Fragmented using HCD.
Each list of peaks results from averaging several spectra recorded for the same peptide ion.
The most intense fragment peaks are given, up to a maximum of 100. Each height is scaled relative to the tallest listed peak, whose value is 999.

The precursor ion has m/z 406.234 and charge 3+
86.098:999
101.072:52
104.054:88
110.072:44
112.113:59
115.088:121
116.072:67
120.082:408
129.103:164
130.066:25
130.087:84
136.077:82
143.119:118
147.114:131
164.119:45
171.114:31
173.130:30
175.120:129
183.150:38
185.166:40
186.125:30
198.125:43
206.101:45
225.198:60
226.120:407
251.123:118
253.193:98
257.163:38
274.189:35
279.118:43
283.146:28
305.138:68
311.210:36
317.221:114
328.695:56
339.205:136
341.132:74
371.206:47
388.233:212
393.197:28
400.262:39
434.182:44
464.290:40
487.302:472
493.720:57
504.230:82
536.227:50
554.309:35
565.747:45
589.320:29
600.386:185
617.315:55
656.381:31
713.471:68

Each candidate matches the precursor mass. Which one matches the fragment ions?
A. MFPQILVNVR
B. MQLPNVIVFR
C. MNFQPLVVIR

A, i.e. MFPQILVNVR. For the b and y ions, the match counts are 9 for A, 1 for B and 1 for C.

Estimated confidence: 0.99
Explained peaks: 175.120 (y1+) | 274.189 (y2+) | 388.233 (y3+) | 487.302 (y4+) | 600.386 (y5+) | 713.471 (y6+) | 279.118 (b2+) | 504.230 (b4+) | 617.315 (b5+) | 257.163 (y2-NH3+) | 371.206 (y3-NH3+) | 251.123 (a2+) | 589.320 (a5+) | 198.125 (PQ-CO internal) | 226.120 (PQ internal) | 339.205 (PQI internal) | 86.098 (imm(L/I)) | 101.072 (imm(Q)) | 104.054 (imm(M)) | 120.082 (imm(F))